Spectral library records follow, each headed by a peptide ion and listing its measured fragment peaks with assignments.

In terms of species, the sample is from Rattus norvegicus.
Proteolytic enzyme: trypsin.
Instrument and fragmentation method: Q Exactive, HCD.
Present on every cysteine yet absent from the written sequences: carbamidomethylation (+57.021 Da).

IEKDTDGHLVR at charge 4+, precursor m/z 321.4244
1) 696.372[12] y6
2) 581.351[14] y5
3) 544.319[51]
4) 528.289[9]
5) 524.327[5] y4
6) 503.337[58]
7) 502.336[17]
8) 495.303[13]
9) 473.283[67]
10) 467.309[18]
11) 456.731[9] y8^2+
12) 430.240[28]
13) 425.261[10]
14) 401.216[5]
15) 390.254[27]
16) 389.250[26]
17) 387.270[47] y3
18) 381.226[6]
19) 360.199[21]
20) 359.197[14]
21) 355.162[6]
22) 313.190[6]
23) 305.160[13]
24) 304.167[9]
25) 300.801[7]
26) 291.179[10] y5^2+
27) 288.202[10]
28) 285.087[7]
29) 274.188[23] y2
30) 272.171[15]
31) 262.669[7] y4^2+
32) 258.155[7]
33) 253.130[23]
34) 251.151[17]
35) 244.166[7]
36) 240.134[14]
37) 235.118[6] b4-NH3^2+
38) 234.159[7]
39) 233.164[6]
40) 223.156[24]
41) 223.107[6]
42) 222.125[6]
43) 217.082[8]
44) 215.139[8] a2
45) 213.160[8]
46) 212.402[8]
47) 199.072[7]
48) 195.088[8]
49) 189.087[7]
50) 187.145[20]
51) 185.165[22]
52) 178.133[8]
53) 175.119[100] y1
54) 173.128[5]
55) 171.113[16]
56) 170.060[29]
57) 167.094[7]
58) 158.092[18] y1-NH3
59) 157.133[6]
60) 156.077[14]
61) 148.060[20]
62) 147.113[23]
63) 143.118[25]
64) 141.102[6]
Estimated confidence: 0.99

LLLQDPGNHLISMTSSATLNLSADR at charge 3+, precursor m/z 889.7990
1) 1680.888[8]
2) 1567.812[15]
3) 1566.776[17] y15
4) 1453.692[39] y14
5) 1435.694[8] y14-H2O
6) 1432.730[8]
7) 1389.631[9]
8) 1366.665[13] y13
9) 1336.747[9]
10) 1242.586[9]
11) 1235.618[38] y12
12) 1221.100[10] y23^2+
13) 1214.682[13] b11
14) 1199.673[15]
15) 1156.069[9] y22-NH3^2+
16) 1134.571[50] y11
17) 1128.593[12]
18) 1127.560[8]
19) 1101.591[10] b10
20) 1100.524[8] y21^2+
21) 1075.551[11]
22) 1049.513[8]
23) 1047.535[41] y10
24) 1043.020[26] y20^2+
25) 1040.517[10]
26) 1034.528[10]
27) 989.519[9]
28) 988.528[18] b9
29) 960.510[40] y9
30) 891.465[8]
31) 875.441[17]
32) 872.459[9] y8-NH3
33) 871.467[12] y8-H2O
34) 853.452[10]
35) 852.451[9]
36) 816.377[12]
37) 788.423[38] y7
38) 747.378[9]
39) 743.391[10]
40) 719.383[9]
41) 679.312[9]
42) 675.342[57] y6
43) 644.326[13]
44) 632.353[21] internal-PGNHLI
45) 626.314[10]
46) 583.345[15] b5
47) 561.299[14] y5
48) 519.271[16]
49) 498.269[8]
50) 476.272[9]
51) 448.213[27] y4
52) 406.184[8] internal-PGNH
53) 378.198[8]
54) 361.184[8] y3
55) 357.176[27] internal-LQD
56) 340.258[16] b3
57) 300.815[10]
58) 244.093[14] internal-QD
59) 242.150[19] internal-LQ
60) 227.175[100] b2
61) 219.080[10] internal-SM
62) 199.181[80] a2
63) 175.119[35] y1
64) 147.113[12]
Estimated confidence: 0.99

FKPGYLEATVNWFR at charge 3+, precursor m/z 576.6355
1) 1399.734[14]
2) 1184.614[19]
3) 1086.517[9]
4) 1072.654[16]
5) 1022.499[16] y8
6) 1004.493[10] y8-H2O
7) 989.506[12] b9-H2O
8) 973.596[15]
9) 921.357[14]
10) 893.465[31] y7
11) 892.476[21]
12) 860.501[13]
13) 843.947[12]
14) 822.424[38] y6
15) 807.491[10]
16) 793.431[11]
17) 761.437[9]
18) 722.372[13]
19) 721.380[44] y5
20) 700.368[12]
21) 698.417[12]
22) 694.412[23]
23) 648.359[12]
24) 623.297[27]
25) 622.308[100] y4
26) 605.279[17] y4-NH3
27) 570.329[14]
28) 560.272[20] internal-PGYLE
29) 510.294[21]
30) 508.266[27] y3
31) 431.231[13] internal-PGYL
32) 397.206[15]
33) 378.166[12]
34) 360.156[14]
35) 322.187[19] y2
36) 319.108[11]
37) 318.144[49] internal-PGY
38) 300.818[11]
39) 300.779[9]
40) 298.212[11]
41) 277.118[43]
42) 276.171[15] b2
43) 268.129[11]
44) 260.197[18]
45) 249.123[95]
46) 243.134[12]
47) 234.145[22]
48) 227.176[10]
49) 221.129[92]
50) 216.134[14]
51) 213.088[10]
52) 199.181[34]
53) 199.108[15]
54) 186.091[21]
55) 185.129[11]
56) 181.097[9]
57) 175.119[26] y1
58) 173.129[18]
59) 171.112[25]
60) 159.113[9]
61) 159.092[10] imm W
62) 157.134[13]
63) 155.081[27]
64) 147.113[34]
Estimated confidence: 0.99